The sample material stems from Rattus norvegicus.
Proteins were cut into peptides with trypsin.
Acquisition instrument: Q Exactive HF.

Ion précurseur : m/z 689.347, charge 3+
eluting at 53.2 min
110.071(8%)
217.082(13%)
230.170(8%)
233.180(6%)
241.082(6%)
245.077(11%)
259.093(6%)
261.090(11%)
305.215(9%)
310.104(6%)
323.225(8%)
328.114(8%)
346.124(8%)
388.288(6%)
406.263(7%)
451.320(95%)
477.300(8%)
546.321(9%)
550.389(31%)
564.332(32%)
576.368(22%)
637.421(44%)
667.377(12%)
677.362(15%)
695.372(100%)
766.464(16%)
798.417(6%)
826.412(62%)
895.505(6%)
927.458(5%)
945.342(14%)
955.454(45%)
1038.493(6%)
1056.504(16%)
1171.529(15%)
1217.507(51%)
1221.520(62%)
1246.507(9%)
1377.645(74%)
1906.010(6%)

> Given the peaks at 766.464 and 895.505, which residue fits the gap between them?
Observed difference: 129.041. Matching residue: glutamate (E). Residue mass: 129.043.

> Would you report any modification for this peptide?
Yes, a TMTpro tag on the N-terminus and a TMTpro tag on K13.

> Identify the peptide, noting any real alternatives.
[+304.2071]-TASMMETDEESVK[+304.2071] (firm)

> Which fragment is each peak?
| m/z | ion |
|---|---|
| 217.08 | int. TD |
| 241.08 | int. EE-H2O |
| 245.08 | int. DE |
| 259.09 | int. EE |
| 261.09 | int. ME |
| 305.22 | tag ion |
| 328.11 | int. ETD-H2O |
| 346.12 | int. ETD |
| 406.26 | b1 |
| 451.32 | y1 |
| 477.30 | b2 |
| 546.32 | b3-H2O |
| 550.39 | y2 |
| 564.33 | b3 |
| 637.42 | y3 |
| 667.38 | a4 |
| 677.36 | b4-H2O |
| 695.37 | b4 |
| 766.46 | y4 |
| 798.42 | a5 |
| 826.41 | b5 |
| 895.51 | y5 |
| 927.46 | a6 |
| 955.45 | b6 |
| 1038.49 | b7-H2O |
| 1056.50 | b7 |
| 1171.53 | b8 |

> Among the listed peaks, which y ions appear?
y1, y2, y3, y4 and y5.

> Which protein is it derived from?
Solute carrier family 25 member 36 (Slc25a36, D4ACN9), residues 209 to 221 (not unique: other genes encoding it, 2).

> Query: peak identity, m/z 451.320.
For m/z 451.320, the assignment is y1: the last residue (K), charge 1+.